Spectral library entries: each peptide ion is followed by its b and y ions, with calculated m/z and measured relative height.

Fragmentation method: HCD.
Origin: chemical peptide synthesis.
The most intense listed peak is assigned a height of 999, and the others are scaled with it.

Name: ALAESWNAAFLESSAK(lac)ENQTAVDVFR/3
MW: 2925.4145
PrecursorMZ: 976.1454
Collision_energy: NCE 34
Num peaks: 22
175.119 878 y1
185.128 460 b2
256.166 342 b3
322.187 434 y2
385.208 131 b4
421.256 581 y3
472.240 136 b5
536.283 827 y4
635.351 485 y5
706.388 508 y6
807.436 741 y7
843.400 301 b8
914.437 255 b9
935.495 395 y8
1049.537 924 y9
1060.500 119 b19++
1061.505 251 b10
1178.580 999 y10
1378.696 481 y11
1449.733 181 y12
1536.765 211 y13
1623.797 131 y14

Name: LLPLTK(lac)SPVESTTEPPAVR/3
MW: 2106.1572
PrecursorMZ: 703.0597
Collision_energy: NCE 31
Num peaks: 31
175.119 172 y1
221.642 32 y4++
227.175 230 b2
270.169 226 y5++
274.187 20 y2
324.228 43 b3
345.224 4 y3
413.258 32 b7++
437.312 16 b4
442.277 142 y4
479.254 153 y9++
538.360 8 b5
539.330 999 y5
543.775 14 y10++
668.373 213 y6
669.879 6 b12++
738.476 26 b6
769.420 242 y7
785.410 56 y14++
825.508 58 b7
833.451 8 b15++
870.468 116 y8
892.475 5 y16++
941.002 44 y17++
957.500 110 y9
1021.629 18 b9
1086.543 68 y10
1150.672 17 b10
1237.704 5 b11
1282.664 31 y12
1369.696 9 y13

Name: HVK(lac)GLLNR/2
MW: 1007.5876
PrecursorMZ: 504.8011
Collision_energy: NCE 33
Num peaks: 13
175.119 125 y1
237.135 402 b2
386.737 14 y6++
402.246 44 y3
436.272 25 y7++
437.251 44 b3
494.272 16 b4
515.330 25 y4
572.352 280 y5
607.356 34 b5
720.440 38 b6
772.468 999 y6
871.536 510 y7

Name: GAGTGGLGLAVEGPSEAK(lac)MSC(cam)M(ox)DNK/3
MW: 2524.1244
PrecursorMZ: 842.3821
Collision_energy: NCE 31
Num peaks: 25
129.066 293 b2
131.081 161 y2++
147.113 548 y1
186.087 319 b3
261.156 999 y2
287.135 287 b4
344.156 130 b5
376.183 848 y3
514.262 503 b7
571.283 329 b8
586.741 27 y9++
683.249 57 y5
684.367 341 b9
755.405 420 b10
771.815 502 y13++
854.473 321 b11
977.931 49 y17++
983.516 448 b12
1001.964 45 b21++
1040.537 480 b13
1137.590 89 b14
1224.622 17 b15
1353.664 316 b16
1424.702 460 b17
1542.623 284 y13

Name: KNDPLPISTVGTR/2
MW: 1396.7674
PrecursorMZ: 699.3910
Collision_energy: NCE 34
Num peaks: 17
175.119 165 y1
243.145 49 b2
333.184 24 b6++
333.188 24 y3
358.172 328 b3
415.740 45 y8++
432.257 19 y4
533.301 23 b10++
533.304 23 y5
568.309 76 b5
620.336 99 y6
733.420 48 y7
830.473 717 y8
943.557 83 y9
1040.610 999 y10
1155.637 173 y11
1269.680 155 y12

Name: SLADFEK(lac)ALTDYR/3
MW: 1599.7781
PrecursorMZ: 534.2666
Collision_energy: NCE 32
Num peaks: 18
175.119 191 y1
201.123 388 b2
272.160 156 b3
338.182 999 y2
387.187 86 b4
432.211 43 b7++
453.209 166 y3
524.271 23 b9++
554.257 467 y4
574.795 49 b10++
663.298 229 b6
667.341 275 y5
738.378 603 y6
863.415 60 b7
934.452 31 b8
938.494 156 y7
1067.537 29 y8
1329.632 30 y10

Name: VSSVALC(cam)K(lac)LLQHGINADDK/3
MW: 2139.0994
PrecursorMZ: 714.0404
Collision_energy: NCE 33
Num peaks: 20
147.113 580 y1
187.108 949 b2
262.140 999 y2
274.140 512 b3
373.208 89 b4
377.167 319 y3
435.209 124 y8++
448.204 173 y4
557.329 107 b6
562.247 498 y5
612.323 107 y11++
675.331 120 y6
712.381 317 y12++
732.352 793 y7
869.411 985 y8
939.991 156 b17++
997.470 357 y9
1110.554 759 y10
1223.638 527 y11
1423.754 267 y12

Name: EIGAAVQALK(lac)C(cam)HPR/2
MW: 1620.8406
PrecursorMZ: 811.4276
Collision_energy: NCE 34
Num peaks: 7
175.119 999 y1
243.134 190 b2
272.172 524 y2
300.155 383 b3
371.193 209 b4
409.231 170 y3
442.230 183 b5

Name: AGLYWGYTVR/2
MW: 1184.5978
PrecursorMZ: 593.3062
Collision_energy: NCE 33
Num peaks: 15
129.066 50 b2
175.119 145 y1
242.150 314 b3
274.187 26 y2
375.235 51 y3
391.203 11 y6++
405.213 25 b4
529.277 8 y8++
538.298 96 y4
591.293 31 b5
595.320 766 y5
781.399 999 y6
944.462 510 y7
1057.547 43 y8
1114.568 23 y9

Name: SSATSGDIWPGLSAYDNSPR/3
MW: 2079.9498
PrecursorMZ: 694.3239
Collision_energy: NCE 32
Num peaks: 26
175.071 677 b2
175.119 690 y1
246.108 133 b3
272.172 704 y2
347.156 148 b4
359.204 171 y3
376.172 131 y6++
411.691 27 y7++
455.207 169 y8++
473.247 482 y4
540.259 164 y10++
588.274 357 y5
588.786 543 y11++
606.237 179 b7
681.826 55 y12++
719.321 191 b8
751.337 692 y6
822.374 347 y7
905.400 99 b9
909.406 999 y8
997.466 21 y19++
1022.490 63 y9
1059.474 7 b11
1079.512 212 y10
1176.564 788 y11
1362.644 36 y12

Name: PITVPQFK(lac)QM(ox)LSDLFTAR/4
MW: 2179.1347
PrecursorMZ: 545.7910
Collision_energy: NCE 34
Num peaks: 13
175.119 418 y1
211.144 180 b2
246.156 146 y2
247.640 63 y4++
347.204 580 y3
411.260 104 b4
494.272 999 y4
590.635 80 y14+++
657.340 244 y16+++
787.400 124 b13++
843.942 96 b14++
885.448 158 y14++
985.506 55 y16++

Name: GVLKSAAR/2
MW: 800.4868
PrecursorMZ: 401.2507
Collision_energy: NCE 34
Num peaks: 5
157.097 338 b2
175.119 236 y1
270.181 84 b3
532.320 999 y5
645.404 304 y6